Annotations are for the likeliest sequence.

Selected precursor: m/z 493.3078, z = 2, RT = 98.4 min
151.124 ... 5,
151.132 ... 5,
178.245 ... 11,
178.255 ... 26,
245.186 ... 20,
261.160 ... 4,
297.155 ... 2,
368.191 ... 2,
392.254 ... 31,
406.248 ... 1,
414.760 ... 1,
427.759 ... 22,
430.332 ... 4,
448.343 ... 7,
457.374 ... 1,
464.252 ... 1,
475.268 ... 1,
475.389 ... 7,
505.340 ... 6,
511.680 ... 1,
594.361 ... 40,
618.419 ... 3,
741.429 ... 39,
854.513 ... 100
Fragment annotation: y(2) +LL 245.186; y(3) +F 392.254; y(4) +L 505.340; y(5) +L 618.419; b(4) 368.191; b(6) +LL 594.361; b(7) +F 741.429; b(8) +L 854.513; b(5)-NH3 464.252; internal LF 261.160; internal PAQ 297.155
Peptide: APAQLLFLL
Match confidence: firm
Mass error: +0.2 ppm
Matched intensity: 73%
Backbone bonds with an ion: 5 of 8
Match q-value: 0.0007
Neutral mass: 984.601 Da
Order not shown by the fragments: A1-Q4

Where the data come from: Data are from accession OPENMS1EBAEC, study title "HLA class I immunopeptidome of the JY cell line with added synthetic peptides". Sampled organism(s): Homo sapiens. Sample details: strain: JY cell line. Protease treatment was omitted before the peptides were measured. Which fragmentation method? CID.